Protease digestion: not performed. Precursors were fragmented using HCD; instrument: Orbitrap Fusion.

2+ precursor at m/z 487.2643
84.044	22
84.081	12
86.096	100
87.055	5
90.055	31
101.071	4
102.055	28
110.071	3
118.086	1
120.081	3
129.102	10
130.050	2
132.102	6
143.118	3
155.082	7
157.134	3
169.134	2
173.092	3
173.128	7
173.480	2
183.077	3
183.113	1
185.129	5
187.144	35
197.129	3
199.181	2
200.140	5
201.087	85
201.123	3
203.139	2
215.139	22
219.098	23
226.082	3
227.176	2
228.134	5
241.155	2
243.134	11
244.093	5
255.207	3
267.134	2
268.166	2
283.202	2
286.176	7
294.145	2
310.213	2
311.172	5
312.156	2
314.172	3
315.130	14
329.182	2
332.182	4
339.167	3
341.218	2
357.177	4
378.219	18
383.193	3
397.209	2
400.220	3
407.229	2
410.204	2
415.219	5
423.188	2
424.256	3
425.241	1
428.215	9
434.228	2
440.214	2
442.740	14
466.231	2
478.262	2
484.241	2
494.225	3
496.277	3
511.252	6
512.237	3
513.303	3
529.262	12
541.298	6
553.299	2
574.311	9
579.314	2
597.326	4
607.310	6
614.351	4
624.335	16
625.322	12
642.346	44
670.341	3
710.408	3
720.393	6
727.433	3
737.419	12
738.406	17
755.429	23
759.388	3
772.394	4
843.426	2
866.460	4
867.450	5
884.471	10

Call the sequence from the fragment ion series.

The precursor's neutral mass is 972.514 Da, given m/z 487.2643 and charge 2+.

y series read C-terminus first; origin at water plus a proton (19.018):
y1 90.055: +71.037 = A
y2 219.098: +129.043 = E
y3 332.182: +113.084 = L/I
y ion 759.388: +427.206 = a stretch that the mass alone does not identify
Spacing between the final y ion and MH+: 214.13 = a gap that could be L/I + T

The b-ion series, read from the N-terminus, with a start of 1.007 (one proton):
b2 215.139: +214.132 = a gap that could be L/I + T
b3 286.176: +71.037 = A
b4 415.219: +129.043 = E
b5 529.262: +114.043 = N
b6 642.346: +113.084 = L/I
b7 755.429: +113.083 = L/I
b8 884.471: +129.042 = E
The gap from the last b ion to the whole peptide (MH+, less water) is 71.04, which corresponds to A

From these steps alone: <214.132>AENLLEA. Read L as L or I.

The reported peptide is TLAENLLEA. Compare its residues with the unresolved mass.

The gap of 214.132 is TL, calculated 214.132.
Its calculated mass is 972.513 Da, and the precursor gives 972.514.

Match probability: 99%
Ions assigned: 84.044 is E-H2O immonium; 86.096 is L/I immonium; 87.055 is N immonium; 90.055 is y1; 102.055 is E immonium; 157.134 is internal LA-CO; 185.129 is internal LA; 187.144 is a2; 197.129 is b2-H2O; 199.181 is internal LL-CO; 200.140 is internal NL-CO; 201.087 is y2-H2O; 215.139 is b2; 219.098 is y2; 226.082 is internal EN-H2O; 227.176 is internal LL; 228.134 is internal NL; 243.134 is internal LE; 244.093 is internal EN; 268.166 is b3-H2O; 286.176 is b3; 314.172 is y3-H2O; 315.130 is internal AEN; 332.182 is y3; 339.167 is internal ENL-H2O; 341.218 is internal NLL; 357.177 is internal ENL; 397.209 is b4-H2O; 415.219 is b4; 428.215 is internal LAEN; 478.262 is precursor-H2O²⁺; 511.252 is b5-H2O; 512.237 is b5-NH3; 529.262 is b5; 541.298 is y5-H2O; 614.351 is a6; 624.335 is b6-H2O; 625.322 is b6-NH3; 642.346 is b6; 670.341 is y6-H2O; 727.433 is a7; 737.419 is b7-H2O; 738.406 is b7-NH3; 755.429 is b7; 759.388 is y7; 866.460 is b8-H2O; 867.450 is b8-NH3; 884.471 is b8